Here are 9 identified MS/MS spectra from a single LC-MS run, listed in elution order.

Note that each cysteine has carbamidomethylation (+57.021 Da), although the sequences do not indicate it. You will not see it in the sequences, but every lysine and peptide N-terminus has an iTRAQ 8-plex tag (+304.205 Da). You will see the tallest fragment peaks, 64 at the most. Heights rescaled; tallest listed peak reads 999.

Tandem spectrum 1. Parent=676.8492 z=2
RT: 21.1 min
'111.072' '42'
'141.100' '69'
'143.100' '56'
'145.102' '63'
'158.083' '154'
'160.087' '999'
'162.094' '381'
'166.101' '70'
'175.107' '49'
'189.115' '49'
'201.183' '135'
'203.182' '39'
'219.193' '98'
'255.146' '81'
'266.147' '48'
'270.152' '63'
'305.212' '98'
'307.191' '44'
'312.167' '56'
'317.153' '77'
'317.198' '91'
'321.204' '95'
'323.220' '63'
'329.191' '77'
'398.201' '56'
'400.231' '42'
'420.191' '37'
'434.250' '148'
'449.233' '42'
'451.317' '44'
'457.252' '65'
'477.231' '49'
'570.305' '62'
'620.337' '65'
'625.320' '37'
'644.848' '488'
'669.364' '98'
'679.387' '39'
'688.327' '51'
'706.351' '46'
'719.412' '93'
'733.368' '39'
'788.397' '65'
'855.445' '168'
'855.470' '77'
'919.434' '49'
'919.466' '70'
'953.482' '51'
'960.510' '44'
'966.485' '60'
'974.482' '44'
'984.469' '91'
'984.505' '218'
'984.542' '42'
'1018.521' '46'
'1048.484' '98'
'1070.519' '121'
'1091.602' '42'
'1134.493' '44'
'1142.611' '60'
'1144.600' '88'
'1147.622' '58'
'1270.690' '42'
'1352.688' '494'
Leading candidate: EWVSM[Oxidation]AGPR
Certainty: high
Formula: C52[13C]7H93N16[15N]O17S; Theoretical neutral mass: 1351.6861 Da; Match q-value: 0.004; From protein: DNA replication licensing factor MCM2 (Mcm2, P97310); Neutral mass: 1351.684 Da
Peak annotations: 255.146 y2-NH3, 305.212 tag ion, 312.167 y3-NH3, 329.191 y3, 400.231 y4, 434.250 b1, 570.305 y6-CH4SO, 620.337 b2, 644.848 p-CH4SO(2+), 719.412 b3, 733.368 y7, 855.445 y8-CH4SO, 919.434 y8, 953.482 b5, 960.510 b6-CH4SO, 1352.688 p

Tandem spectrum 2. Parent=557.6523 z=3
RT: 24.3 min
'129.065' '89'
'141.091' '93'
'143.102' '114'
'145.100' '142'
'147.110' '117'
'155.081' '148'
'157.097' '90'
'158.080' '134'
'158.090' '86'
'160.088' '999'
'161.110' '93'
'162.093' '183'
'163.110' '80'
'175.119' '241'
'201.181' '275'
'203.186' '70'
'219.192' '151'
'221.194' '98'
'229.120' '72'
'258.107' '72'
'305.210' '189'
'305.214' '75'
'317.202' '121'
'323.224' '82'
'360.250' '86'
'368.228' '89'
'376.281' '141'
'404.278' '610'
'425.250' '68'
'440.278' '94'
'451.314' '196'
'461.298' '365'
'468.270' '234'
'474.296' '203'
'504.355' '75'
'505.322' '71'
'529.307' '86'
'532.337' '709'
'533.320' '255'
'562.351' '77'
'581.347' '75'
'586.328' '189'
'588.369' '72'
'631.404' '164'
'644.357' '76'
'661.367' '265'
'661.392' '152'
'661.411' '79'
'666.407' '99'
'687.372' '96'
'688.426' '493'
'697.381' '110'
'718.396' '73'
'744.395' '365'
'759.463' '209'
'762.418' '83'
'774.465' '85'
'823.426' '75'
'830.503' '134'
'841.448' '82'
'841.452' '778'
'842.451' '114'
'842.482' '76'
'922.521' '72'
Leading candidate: VGAVGAAPGTGSGPLR
Certainty: very high
Formula: C65[13C]7H123N22[15N]O22; Theoretical neutral mass: 1669.9418 Da; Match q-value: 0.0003; From protein: E3 ubiquitin-protein ligase HECTD3 (Hectd3, Q3U487); Neutral mass: 1669.935 Da
Peak annotations: 129.065 int. GA, 155.081 int. PG, 157.097 int. VG, 158.090 y1-NH3, 175.119 y1, 305.210 tag ion, 368.228 y3-NH3, 376.281 a1, 404.278 b1, 425.250 y4-NH3, 461.298 b2, 529.307 y5, 532.337 b3, 586.328 y6, 631.404 b4, 687.372 y7, 688.426 b5, 744.395 y8, 759.463 b6, 830.503 b7, 841.452 y9, 842.451 y9 M+1

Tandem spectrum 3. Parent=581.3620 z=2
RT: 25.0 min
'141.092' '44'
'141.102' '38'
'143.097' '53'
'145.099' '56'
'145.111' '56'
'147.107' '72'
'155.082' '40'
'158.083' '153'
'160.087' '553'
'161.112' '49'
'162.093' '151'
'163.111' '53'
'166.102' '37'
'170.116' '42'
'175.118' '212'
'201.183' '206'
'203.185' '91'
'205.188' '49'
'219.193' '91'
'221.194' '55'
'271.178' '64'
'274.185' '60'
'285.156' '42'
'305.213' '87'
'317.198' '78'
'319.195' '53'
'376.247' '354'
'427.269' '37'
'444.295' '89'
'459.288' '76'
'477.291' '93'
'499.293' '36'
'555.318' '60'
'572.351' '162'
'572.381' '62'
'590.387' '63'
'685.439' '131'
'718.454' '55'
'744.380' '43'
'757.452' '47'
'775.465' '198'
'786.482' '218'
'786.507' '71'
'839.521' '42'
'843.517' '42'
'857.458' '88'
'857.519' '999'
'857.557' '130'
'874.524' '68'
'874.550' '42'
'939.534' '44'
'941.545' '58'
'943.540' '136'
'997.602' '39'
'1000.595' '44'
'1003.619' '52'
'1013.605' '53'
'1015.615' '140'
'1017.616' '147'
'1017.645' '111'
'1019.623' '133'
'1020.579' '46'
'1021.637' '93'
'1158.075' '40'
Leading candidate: ATIQGVLR
Certainty: very high
Formula: C44[13C]7H92N15[15N]O14; Theoretical neutral mass: 1160.7184 Da; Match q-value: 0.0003; From protein: AP-2 complex subunit alpha-1 (Ap2a1, P17426); Neutral mass: 1160.709 Da
Peak annotations: 175.118 y1, 271.178 y2-NH3, 285.156 int. QGV, 305.213 tag ion, 376.247 b1, 427.269 y4-NH3, 444.295 y4, 459.288 b2-H2O, 477.291 b2, 555.318 y5-NH3, 572.351 y5, 572.381 b3-H2O, 590.387 b3, 685.439 y6, 718.454 b4, 757.452 b5-H2O, 775.465 b5, 786.482 y7, 857.519 b6-NH3, 874.524 b6

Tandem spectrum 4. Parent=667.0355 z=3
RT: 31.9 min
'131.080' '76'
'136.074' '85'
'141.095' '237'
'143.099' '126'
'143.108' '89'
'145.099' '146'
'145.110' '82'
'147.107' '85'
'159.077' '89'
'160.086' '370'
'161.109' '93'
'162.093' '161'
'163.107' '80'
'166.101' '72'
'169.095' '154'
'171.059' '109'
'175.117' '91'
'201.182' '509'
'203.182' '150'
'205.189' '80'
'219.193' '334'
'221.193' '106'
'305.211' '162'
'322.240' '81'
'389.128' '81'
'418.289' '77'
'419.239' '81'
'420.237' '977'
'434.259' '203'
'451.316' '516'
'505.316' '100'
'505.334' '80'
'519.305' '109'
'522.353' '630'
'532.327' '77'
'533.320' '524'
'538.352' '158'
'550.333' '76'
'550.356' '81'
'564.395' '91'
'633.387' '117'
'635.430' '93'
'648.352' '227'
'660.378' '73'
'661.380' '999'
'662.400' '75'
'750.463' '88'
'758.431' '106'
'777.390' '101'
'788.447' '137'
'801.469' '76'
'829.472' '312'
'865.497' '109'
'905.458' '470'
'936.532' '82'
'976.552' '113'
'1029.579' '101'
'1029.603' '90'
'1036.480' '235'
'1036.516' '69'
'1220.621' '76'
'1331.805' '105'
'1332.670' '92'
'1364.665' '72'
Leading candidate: DIQPAFSADDIAK
Certainty: very high
Formula: C75[13C]14H143N21[15N]2O28; Theoretical neutral mass: 1998.0883 Da; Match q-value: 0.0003; From protein: DNA replication licensing factor MCM3 (Mcm3, P25206); Neutral mass: 1998.085 Da
Peak annotations: 131.080 int. SA-CO, 159.077 int. SA, 169.095 int. PA, 305.211 tag ion, 389.128 int. SADD, 420.237 b1, 451.316 y1, 505.334 a2, 522.353 y2, 533.320 b2, 633.387 a3, 635.430 y3, 661.380 b3, 750.463 y4, 758.431 b4, 801.469 a5, 829.472 b5, 865.497 y5, 936.532 y6, 976.552 b6, 1364.665 b10

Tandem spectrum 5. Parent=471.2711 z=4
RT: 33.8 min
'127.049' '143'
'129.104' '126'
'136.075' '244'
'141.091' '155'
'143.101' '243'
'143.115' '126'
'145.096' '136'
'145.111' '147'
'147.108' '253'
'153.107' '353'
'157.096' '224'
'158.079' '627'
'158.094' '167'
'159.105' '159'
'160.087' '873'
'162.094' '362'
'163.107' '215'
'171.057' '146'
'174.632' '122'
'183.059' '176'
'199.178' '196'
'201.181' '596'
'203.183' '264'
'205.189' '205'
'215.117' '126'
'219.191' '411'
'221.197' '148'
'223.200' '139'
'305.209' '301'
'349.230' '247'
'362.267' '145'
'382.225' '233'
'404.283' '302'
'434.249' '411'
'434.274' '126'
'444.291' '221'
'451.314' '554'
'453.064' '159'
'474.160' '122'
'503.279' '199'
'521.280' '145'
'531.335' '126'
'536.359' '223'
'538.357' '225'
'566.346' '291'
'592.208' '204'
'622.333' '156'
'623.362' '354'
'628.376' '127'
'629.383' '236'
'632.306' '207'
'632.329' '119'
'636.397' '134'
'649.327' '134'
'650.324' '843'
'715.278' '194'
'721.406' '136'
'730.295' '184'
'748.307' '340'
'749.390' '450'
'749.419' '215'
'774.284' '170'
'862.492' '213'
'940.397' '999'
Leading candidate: ESEVLIGNLGDK
Certainty: very high
Formula: C68[13C]14H140N20[15N]2O27; Theoretical neutral mass: 1881.0669 Da; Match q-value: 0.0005; From protein: Exocyst complex component 4 (Exoc4, O35382); Neutral mass: 1881.055 Da
Peak annotations: 305.209 tag ion, 434.249 b1, 451.314 y1, 503.279 b2-H2O, 521.280 b2, 566.346 y2, 622.333 a3, 623.362 y3, 632.306 b3-H2O, 650.324 b3, 749.390 b4, 862.492 b5

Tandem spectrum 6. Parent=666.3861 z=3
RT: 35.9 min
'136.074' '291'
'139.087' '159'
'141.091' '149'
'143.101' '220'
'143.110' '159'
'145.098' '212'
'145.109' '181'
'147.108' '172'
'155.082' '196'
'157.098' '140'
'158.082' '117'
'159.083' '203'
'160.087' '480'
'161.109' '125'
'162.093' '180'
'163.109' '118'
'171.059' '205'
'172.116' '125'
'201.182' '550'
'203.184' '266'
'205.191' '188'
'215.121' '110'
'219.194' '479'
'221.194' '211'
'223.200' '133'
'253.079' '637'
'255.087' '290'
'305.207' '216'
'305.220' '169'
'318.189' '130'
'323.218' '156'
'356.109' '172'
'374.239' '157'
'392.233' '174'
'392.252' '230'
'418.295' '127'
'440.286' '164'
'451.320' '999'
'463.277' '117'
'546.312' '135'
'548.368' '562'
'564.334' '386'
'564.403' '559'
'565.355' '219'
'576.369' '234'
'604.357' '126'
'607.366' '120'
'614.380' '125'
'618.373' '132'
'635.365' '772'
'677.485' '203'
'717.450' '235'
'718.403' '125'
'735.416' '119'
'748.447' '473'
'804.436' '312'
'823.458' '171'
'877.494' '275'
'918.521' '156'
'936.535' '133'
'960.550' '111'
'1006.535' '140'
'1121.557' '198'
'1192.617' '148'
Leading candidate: STAALEEDAQILK
Certainty: very high
Formula: C73[13C]14H149N21[15N]2O29; Theoretical neutral mass: 1996.1302 Da; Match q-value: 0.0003; Neutral mass: 1996.136 Da
Peak annotations: 392.252 b1, 451.320 y1, 546.312 b3-H2O, 564.334 b3, 564.403 y2, 635.365 b4, 677.485 y3, 748.447 b5, 877.494 b6, 1006.535 b7, 1121.557 b8, 1192.617 b9

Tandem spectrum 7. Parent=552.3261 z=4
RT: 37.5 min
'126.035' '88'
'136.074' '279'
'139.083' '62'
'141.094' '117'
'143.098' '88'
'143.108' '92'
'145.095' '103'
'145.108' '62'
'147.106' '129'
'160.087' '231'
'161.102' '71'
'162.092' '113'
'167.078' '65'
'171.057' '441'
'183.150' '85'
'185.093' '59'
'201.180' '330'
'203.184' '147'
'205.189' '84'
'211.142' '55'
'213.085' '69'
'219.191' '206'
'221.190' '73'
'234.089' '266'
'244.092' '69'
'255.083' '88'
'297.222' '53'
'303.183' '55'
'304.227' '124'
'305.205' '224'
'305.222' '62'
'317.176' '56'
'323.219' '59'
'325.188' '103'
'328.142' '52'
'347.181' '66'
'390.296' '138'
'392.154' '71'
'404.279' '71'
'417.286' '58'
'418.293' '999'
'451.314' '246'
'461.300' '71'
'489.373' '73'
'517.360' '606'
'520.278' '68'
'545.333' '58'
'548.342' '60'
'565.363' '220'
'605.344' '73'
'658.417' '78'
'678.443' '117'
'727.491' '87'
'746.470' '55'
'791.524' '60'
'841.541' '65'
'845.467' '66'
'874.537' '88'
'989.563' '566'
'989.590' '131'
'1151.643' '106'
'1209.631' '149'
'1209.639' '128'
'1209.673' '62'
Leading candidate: LVPINEGGTTELLNK
Certainty: very high
Formula: C84[13C]14H168N24[15N]2O30; Theoretical neutral mass: 2205.2830 Da; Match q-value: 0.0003; From protein: Leucine zipper transcription factor-like protein 1 (Lztfl1, Q9JHQ5); Neutral mass: 2205.275 Da
Peak annotations: 244.092 int. EGG, 325.188 int. PIN, 390.296 a1, 418.293 b1, 451.314 y1, 489.373 a2, 517.360 b2, 565.363 y2, 678.443 y3, 727.491 b4, 791.524 y4, 841.541 b5, 845.467 y13(2+)

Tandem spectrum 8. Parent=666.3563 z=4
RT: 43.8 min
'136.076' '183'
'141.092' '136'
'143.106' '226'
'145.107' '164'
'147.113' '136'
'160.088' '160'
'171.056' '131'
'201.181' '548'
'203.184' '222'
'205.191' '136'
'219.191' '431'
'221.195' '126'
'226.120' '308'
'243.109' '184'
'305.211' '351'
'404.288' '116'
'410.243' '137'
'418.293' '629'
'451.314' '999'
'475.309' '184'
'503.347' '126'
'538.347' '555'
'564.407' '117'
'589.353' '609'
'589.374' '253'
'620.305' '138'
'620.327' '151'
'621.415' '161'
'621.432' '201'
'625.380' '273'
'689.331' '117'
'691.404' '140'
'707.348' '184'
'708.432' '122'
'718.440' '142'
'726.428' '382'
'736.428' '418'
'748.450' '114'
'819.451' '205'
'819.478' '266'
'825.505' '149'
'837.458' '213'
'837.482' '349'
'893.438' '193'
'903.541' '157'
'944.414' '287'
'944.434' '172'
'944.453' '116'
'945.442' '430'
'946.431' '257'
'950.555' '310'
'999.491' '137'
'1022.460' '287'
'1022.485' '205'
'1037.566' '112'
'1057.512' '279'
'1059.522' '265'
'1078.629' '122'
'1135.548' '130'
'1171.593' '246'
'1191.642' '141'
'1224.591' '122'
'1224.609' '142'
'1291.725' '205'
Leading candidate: IGNFTIQNVFPQSDGDSSK
Certainty: very high
Formula: C103[13C]14H184N30[15N]2O38; Theoretical neutral mass: 2661.3860 Da; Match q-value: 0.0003; From protein: Heat shock 70 kDa protein 4L (Hspa4l, P48722); Neutral mass: 2661.396 Da
Peak annotations: 305.211 tag ion, 418.293 b1, 451.314 y1, 475.309 b2, 538.347 y2, 589.353 b3, 625.380 y3, 708.432 a4, 736.428 b4, 819.478 b5-H2O, 837.482 b5, 950.555 b6, 999.491 y7, 1078.629 b7, 1224.609 y9, 1291.725 b9

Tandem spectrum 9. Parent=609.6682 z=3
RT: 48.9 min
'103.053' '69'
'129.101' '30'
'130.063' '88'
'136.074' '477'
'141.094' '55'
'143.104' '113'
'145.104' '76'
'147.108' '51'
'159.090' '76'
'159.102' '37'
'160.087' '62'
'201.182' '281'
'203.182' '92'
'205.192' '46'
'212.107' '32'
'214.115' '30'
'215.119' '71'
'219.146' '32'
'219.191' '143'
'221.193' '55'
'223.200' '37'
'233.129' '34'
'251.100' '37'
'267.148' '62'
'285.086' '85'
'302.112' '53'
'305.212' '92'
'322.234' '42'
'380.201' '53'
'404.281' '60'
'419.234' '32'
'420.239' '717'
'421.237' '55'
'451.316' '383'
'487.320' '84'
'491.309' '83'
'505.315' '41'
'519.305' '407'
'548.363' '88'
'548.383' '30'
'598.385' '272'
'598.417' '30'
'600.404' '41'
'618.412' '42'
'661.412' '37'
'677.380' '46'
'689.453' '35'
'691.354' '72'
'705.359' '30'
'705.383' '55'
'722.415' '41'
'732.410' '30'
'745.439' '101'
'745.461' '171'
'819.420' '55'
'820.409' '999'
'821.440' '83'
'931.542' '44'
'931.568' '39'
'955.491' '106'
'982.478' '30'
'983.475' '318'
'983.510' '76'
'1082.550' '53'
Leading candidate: DVWDYVFFK
Certainty: very high
Formula: C76[13C]14H127N17[15N]2O21; Theoretical neutral mass: 1825.9864 Da; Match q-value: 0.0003; From protein: Leucine--tRNA ligase, cytoplasmic (Lars1, Q8BMJ2); Neutral mass: 1825.983 Da
Peak annotations: 136.074 immonium Y, 159.090 immonium W, 302.112 int. WD, 305.212 tag ion, 420.239 b1, 451.316 y1, 491.309 a2, 519.305 b2, 598.385 y2, 677.380 a3, 705.383 b3, 745.461 y3, 820.409 b4, 983.475 b5, 1082.550 b6

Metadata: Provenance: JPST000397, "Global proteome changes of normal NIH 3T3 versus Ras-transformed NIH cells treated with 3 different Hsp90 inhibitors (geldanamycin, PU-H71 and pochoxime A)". The biological source of the sample is Mus musculus. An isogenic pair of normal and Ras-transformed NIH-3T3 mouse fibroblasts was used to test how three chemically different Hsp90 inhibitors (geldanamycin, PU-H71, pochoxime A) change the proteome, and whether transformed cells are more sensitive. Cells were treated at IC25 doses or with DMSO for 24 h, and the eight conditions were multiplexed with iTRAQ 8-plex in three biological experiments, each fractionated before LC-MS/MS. Digestion: trypsin. Instrument = TripleTOF 5600.